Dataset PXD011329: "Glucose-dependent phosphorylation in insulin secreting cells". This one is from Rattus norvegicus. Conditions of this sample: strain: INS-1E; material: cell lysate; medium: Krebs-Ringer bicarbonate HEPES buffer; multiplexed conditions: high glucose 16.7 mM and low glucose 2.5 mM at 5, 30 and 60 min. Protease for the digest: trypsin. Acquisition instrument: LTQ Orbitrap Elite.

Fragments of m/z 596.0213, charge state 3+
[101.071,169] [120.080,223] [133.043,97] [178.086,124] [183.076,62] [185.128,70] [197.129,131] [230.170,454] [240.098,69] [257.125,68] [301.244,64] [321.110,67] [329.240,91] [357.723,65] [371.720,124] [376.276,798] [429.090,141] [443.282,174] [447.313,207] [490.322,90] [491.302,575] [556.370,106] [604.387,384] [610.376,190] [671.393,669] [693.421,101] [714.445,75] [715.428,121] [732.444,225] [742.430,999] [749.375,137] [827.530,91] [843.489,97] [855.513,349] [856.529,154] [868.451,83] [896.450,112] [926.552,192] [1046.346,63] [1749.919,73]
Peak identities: {"y(1)": 376.276, "y(2)": 491.302, "y(3)": 604.387, "y(4)": 732.444, "b(1)": 329.240, "b(2)": 443.282, "b(3)": 556.370, "b(4)": 671.393, "b(5)": 742.430, "b(6)": 855.513, "b(7)": 926.552, "y(4)-H2O++": 357.723, "a(1)": 301.244, "internal AL": 185.128, "internal QQ": 257.125, "Q immonium": 101.071, "intact tag": 230.170}
Candidate: [TMT6plex]-VNLDALAQQLDK[TMT6plex], 99%
Modifications: a TMT 6/10/11-plex tag on the N-terminus and a TMT 6/10/11-plex tag on K12
Molecular formula: C73[13C]8H138N18[15N]2O24
Calculated mass: 1785.0402 Da
Error: +1.0 ppm
Share of listed intensity explained: 67%
Bonds covered: 11 of 11
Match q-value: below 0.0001
Neutral mass: 1785.042 Da